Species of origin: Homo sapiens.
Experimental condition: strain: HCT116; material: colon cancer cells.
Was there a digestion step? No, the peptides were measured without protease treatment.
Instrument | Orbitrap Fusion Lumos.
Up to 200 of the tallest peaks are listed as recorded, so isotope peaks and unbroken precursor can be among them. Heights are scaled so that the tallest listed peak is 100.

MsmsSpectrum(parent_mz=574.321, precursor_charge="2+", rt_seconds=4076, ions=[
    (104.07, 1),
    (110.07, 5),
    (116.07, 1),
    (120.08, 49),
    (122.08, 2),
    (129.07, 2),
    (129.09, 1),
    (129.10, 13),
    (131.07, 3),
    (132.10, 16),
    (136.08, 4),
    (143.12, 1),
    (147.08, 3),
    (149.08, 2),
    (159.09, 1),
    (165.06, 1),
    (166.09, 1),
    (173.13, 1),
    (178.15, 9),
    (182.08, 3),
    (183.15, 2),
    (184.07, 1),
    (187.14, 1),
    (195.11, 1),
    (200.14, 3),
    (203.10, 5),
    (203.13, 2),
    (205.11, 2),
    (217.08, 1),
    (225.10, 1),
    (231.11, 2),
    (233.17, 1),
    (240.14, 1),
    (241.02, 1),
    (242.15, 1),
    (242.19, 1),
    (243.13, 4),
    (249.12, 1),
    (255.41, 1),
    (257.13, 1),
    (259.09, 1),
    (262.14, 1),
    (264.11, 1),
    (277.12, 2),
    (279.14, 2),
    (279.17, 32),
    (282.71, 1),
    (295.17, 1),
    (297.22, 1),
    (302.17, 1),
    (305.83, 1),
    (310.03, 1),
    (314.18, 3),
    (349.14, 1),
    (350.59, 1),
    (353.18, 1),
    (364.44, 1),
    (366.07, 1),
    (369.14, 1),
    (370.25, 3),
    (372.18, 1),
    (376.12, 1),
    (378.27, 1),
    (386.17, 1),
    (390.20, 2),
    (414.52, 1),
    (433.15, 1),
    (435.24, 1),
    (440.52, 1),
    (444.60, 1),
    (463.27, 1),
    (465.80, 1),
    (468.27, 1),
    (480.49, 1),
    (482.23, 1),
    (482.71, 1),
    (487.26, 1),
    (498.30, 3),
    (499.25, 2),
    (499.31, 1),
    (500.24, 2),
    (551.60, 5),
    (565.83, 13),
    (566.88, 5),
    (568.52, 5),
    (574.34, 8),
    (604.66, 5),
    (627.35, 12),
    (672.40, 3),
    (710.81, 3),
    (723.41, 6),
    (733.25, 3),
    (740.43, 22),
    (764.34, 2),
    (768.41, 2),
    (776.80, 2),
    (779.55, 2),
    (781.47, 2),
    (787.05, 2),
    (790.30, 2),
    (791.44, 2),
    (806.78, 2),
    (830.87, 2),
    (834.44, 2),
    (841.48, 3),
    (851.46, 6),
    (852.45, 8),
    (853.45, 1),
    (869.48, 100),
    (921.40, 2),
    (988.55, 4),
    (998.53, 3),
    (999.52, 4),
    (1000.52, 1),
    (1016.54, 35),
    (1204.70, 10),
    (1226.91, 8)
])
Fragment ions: b7 = 869.48 | Imm-F = 120.08 | b8 = 1016.54 | y2 = 279.17 | b6 = 740.43 | y1 = 132.10 | b5 = 627.35 | b7-17 = 852.45 | b6-17 = 723.41 | b7-18 = 851.46 | a8 = 988.55 | b8-17 = 999.52 | int EL = 243.13 | a7 = 841.48 | b8-18 = 998.53 | b3 = 370.25 | b5^2 = 314.18 | b4 = 498.30 | int QELE = 500.24 | y3-18 = 390.20 | int EF = 277.12 | int LQQE = 499.25 | int QQE = 386.17 | int ELE = 372.18 | b7^2 = 435.24 | int QQ = 257.13 | b7-17+i = 853.45 | int EF-28 = 249.12 | int LQ = 242.15 | b2 = 242.19 | b8-17+i = 1000.52
Hits:
  KLQQELEFL: 99%
Modifications: none
Monoisotopic mass: 1146.6285 Da
Intensity explained: 62%
Cleavages seen: 7 of 8
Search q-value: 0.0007
Measured neutral mass: 1146.627 Da
Order taken from the database: K1-L2